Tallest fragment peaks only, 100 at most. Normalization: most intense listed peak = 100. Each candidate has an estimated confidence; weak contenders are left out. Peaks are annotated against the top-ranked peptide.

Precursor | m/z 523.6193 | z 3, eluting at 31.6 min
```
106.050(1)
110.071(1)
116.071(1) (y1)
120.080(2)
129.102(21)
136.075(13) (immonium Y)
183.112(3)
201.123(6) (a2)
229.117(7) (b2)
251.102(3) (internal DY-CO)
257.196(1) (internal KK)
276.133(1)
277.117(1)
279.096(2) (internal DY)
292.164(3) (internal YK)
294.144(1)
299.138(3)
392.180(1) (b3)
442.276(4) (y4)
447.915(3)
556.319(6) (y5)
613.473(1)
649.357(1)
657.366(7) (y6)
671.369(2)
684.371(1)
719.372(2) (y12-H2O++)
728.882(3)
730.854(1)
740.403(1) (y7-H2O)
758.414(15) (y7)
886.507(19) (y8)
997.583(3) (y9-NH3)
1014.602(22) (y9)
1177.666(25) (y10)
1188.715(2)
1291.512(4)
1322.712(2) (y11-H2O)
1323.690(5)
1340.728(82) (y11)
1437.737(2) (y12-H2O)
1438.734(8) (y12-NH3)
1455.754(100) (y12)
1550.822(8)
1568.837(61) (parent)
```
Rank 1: LDYYKKTTNGRLP (leaning, 65%); IDYYKKTTNGRLP (doubtful, 30%)

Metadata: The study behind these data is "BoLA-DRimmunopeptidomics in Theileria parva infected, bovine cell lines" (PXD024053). The analysed material came from Bos taurus. The experiment did not involve protease digestion of the sample.